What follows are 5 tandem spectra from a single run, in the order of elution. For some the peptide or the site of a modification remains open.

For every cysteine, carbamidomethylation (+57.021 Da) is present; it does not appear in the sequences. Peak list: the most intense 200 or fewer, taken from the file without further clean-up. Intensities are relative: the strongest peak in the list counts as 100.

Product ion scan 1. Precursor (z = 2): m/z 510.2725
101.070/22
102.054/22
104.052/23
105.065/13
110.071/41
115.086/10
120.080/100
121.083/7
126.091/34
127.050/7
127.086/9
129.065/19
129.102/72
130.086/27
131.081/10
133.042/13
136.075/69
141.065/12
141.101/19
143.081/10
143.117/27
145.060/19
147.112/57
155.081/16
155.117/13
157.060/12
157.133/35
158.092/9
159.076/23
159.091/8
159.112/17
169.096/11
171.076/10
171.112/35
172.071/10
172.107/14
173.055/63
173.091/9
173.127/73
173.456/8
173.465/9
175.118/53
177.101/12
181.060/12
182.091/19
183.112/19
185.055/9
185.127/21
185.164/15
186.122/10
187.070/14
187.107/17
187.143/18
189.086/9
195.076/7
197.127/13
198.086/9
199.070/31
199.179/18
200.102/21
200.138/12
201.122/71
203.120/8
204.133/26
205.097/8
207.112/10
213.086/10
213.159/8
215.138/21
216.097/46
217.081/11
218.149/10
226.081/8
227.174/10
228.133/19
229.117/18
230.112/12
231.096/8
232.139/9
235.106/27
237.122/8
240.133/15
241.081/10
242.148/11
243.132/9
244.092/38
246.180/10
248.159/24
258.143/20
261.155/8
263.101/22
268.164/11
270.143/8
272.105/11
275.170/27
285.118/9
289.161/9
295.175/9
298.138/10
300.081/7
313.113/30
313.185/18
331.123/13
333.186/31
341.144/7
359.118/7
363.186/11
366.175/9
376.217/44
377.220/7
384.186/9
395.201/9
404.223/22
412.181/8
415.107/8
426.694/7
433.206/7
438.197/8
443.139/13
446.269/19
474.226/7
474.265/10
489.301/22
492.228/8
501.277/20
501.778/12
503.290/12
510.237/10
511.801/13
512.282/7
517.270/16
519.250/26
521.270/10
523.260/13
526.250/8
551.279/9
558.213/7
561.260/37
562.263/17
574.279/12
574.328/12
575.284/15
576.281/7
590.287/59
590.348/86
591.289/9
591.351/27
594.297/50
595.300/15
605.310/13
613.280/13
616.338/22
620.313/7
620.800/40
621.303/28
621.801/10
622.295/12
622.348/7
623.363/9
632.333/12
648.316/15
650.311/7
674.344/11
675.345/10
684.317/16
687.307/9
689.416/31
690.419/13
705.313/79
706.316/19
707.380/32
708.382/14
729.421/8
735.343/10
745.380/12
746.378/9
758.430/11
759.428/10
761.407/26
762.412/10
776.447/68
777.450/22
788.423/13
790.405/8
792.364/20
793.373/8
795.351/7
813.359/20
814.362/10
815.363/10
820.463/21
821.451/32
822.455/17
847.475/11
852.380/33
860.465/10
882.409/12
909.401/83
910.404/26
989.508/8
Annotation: 101.070 = imm(Q); 102.054 = imm(E); 129.102 = y1-H2O; 130.086 = y1-NH3; 147.112 = y1; 189.086 = a2; 199.070 = b2-H2O; 217.081 = b2; 258.143 = y2-NH3; 275.170 = y2; 313.113 = b3-H2O; 331.123 = b3; 376.217 = y3; 377.220 = y3 M+1; 412.181 = b4-H2O; 489.301 = y4; 590.348 = y5; 591.351 = y5 M+1; 689.416 = y6; 690.419 = y6 M+1
Possible identities:
1. SENVTITQK - high, 95%

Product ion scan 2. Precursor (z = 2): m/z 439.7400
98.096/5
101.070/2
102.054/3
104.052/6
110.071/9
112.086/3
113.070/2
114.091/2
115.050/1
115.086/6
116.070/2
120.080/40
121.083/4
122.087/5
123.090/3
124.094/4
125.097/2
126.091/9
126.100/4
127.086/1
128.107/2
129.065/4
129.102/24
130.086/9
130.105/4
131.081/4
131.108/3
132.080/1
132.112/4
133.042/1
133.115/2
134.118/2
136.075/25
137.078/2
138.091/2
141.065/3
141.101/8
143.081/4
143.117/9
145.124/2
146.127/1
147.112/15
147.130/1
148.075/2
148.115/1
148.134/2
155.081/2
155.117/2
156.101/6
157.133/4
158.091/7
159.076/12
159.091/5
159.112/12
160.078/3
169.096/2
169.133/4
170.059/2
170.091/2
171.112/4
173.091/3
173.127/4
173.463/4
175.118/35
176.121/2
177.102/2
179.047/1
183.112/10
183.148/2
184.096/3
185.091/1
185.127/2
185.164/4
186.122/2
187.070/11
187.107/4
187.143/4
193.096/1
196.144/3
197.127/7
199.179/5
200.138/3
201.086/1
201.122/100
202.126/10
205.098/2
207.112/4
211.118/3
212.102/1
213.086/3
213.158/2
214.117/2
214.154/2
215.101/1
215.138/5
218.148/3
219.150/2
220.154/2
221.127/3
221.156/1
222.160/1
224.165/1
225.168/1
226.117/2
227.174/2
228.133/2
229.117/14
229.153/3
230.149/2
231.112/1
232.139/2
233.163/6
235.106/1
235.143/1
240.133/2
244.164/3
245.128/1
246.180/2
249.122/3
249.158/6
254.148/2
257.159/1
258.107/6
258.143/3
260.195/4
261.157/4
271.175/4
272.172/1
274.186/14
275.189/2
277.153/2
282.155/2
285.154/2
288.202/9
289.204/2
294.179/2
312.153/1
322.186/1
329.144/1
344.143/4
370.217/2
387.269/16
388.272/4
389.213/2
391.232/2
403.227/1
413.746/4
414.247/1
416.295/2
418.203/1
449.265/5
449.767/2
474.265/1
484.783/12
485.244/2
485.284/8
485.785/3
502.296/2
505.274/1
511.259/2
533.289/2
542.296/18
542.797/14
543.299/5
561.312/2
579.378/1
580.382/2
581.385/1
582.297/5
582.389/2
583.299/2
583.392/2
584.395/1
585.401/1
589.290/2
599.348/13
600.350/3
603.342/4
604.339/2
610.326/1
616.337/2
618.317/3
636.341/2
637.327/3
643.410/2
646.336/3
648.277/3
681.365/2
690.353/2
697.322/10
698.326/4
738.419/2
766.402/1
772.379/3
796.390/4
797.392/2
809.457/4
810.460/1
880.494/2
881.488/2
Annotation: nothing assigned
Possible identities: unassigned

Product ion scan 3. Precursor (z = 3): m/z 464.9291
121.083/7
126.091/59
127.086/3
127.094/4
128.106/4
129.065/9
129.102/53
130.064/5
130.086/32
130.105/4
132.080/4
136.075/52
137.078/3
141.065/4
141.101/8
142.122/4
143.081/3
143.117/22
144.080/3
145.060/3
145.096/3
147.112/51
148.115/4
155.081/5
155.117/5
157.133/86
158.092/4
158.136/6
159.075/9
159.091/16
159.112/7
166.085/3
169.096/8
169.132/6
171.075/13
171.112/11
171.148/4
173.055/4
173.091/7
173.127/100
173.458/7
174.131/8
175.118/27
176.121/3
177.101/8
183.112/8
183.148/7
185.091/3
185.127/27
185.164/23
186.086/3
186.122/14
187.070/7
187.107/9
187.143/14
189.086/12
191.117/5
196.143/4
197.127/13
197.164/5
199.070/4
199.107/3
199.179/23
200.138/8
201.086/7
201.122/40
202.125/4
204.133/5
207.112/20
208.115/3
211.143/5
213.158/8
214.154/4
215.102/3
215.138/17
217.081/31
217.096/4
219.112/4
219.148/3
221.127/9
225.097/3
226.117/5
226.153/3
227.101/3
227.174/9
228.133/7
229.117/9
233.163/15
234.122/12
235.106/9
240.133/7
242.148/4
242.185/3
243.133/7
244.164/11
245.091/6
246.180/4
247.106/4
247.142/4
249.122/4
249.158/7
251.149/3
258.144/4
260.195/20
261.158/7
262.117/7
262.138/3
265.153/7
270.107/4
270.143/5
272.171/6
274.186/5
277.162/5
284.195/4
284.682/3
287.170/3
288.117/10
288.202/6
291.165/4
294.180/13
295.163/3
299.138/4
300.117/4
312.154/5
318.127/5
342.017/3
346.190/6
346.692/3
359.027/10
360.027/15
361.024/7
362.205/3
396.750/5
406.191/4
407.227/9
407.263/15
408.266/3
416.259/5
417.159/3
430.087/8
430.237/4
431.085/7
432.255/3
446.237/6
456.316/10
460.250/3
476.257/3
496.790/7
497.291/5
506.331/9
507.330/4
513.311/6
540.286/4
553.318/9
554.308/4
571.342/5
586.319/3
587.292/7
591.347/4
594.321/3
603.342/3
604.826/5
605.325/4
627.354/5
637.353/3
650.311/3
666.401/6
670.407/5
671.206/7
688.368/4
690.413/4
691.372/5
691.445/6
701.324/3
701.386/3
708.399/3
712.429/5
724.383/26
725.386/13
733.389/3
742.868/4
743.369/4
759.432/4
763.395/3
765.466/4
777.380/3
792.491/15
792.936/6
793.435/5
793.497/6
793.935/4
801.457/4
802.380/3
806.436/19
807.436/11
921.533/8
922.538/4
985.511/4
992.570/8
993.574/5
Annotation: nothing assigned
Possible identities: unidentified

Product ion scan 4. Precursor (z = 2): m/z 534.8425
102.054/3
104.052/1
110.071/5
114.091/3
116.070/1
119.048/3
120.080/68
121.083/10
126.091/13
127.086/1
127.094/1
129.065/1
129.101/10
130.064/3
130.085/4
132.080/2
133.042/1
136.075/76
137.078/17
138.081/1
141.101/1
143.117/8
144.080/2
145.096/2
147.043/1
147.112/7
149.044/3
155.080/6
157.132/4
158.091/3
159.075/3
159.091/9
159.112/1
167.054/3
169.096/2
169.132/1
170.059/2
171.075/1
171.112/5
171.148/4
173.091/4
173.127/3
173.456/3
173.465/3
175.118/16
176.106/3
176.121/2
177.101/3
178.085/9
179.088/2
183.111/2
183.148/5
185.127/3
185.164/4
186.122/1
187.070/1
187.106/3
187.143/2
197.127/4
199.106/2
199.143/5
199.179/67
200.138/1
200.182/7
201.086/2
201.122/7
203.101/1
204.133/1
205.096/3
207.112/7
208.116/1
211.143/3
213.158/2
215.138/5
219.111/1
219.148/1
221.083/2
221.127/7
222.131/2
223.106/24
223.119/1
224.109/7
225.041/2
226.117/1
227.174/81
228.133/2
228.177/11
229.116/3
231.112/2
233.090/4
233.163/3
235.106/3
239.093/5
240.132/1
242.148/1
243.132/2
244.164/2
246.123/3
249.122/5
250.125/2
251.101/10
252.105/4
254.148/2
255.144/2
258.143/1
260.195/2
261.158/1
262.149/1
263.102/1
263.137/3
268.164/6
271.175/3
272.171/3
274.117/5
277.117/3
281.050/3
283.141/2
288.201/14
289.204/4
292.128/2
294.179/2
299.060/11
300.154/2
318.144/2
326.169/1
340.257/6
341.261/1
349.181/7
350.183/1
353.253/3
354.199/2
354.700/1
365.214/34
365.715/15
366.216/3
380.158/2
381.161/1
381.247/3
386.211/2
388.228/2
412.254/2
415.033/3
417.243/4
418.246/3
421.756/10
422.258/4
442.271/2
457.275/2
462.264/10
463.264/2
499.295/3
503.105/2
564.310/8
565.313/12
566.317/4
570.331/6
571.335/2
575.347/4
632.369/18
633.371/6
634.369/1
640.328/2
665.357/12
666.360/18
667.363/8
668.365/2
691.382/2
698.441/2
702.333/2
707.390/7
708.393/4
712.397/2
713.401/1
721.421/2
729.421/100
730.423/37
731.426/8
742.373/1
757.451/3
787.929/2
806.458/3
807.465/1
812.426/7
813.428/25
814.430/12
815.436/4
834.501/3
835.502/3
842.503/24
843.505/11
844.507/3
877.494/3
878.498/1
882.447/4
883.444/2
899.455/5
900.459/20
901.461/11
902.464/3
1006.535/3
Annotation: 158.091 = y1-NH3; 175.118 = y1; 176.121 = y1 M+1; 199.179 = a2; 200.182 = a2 M+1; 227.174 = b2; 228.177 = b2 M+1; 262.149 = y2; 268.164 = int(LPG); 340.257 = b3; 341.261 = b3 M+1; 349.181 = y3; 350.183 = y3 M+1; 365.214 = y7^2; 365.715 = y7^2 M+1; 366.216 = y7^2 M+2; 381.247 = int(ILPG); 421.756 = y8^2; 422.258 = y8^2 M+1; 462.264 = y4; 463.264 = y4 M+1; 575.347 = y5; 632.369 = y6; 633.371 = y6 M+1; 634.369 = y6 M+2; 712.397 = y7-NH3; 713.401 = y7-NH3 M+1; 729.421 = y7; 730.423 = y7 M+1; 731.426 = y7 M+2; 842.503 = y8; 843.505 = y8 M+1; 844.507 = y8 M+2
Possible identities:
1. LILPGLISSR - high, 95%

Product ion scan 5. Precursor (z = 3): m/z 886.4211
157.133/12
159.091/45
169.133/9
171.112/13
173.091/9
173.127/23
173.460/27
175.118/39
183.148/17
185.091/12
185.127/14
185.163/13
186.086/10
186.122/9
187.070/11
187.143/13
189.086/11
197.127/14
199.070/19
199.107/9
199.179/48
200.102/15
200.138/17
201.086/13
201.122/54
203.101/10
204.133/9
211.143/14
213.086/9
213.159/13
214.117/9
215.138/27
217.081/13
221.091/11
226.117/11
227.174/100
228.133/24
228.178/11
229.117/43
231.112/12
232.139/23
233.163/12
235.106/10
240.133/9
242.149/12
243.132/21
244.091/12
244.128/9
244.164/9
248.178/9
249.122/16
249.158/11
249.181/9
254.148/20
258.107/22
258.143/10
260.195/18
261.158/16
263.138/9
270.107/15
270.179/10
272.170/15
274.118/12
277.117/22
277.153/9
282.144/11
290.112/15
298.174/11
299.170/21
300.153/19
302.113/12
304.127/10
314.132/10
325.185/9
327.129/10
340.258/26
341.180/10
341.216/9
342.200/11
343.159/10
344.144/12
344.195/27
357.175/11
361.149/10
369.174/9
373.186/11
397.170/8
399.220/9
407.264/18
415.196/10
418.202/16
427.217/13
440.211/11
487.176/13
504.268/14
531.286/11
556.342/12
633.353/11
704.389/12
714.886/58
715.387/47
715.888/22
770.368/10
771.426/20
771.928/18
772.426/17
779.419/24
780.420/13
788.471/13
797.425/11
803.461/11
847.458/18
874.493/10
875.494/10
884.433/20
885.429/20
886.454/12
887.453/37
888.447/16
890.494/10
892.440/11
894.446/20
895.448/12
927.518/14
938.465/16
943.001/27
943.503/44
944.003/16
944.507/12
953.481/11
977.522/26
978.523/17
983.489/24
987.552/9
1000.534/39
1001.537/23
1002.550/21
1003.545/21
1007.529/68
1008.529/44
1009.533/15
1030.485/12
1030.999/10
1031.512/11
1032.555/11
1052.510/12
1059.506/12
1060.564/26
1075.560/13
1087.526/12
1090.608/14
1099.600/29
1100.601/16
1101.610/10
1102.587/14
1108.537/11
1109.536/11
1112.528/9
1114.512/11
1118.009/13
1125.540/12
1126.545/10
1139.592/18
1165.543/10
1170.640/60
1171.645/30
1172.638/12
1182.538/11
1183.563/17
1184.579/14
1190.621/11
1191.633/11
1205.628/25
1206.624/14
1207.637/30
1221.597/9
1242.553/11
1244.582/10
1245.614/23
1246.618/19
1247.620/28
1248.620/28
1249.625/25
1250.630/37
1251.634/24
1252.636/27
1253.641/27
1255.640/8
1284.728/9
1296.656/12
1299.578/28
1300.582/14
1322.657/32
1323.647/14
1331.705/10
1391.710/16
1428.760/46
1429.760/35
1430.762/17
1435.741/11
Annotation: nothing assigned
Possible identities: no peptide assigned

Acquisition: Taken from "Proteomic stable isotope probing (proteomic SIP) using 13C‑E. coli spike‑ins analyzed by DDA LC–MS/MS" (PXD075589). Benchmarking of proteomic stable isotope probing: peptides from E. coli grown with defined 13C enrichment (2%, 5%, 50%) were spiked into mouse fecal microbiome peptides at 10:1 or 100:1 ratios, in triplicate. The aim was to assess detection and atom% quantification of labeled peptides in a complex community background. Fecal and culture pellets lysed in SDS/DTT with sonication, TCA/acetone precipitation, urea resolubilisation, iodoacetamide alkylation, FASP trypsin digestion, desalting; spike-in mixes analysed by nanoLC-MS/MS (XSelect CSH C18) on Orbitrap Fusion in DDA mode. Sample details: organism: mouse gut microbiome with Escherichia coli spike-in; material: feces peptides spiked with E. coli peptides; treatment: 13C-labeled E. coli peptide spike-in; dose: 50 atom% 13C. Protein cleavage by trypsin. Instrument and fragmentation method: Orbitrap Fusion, HCD.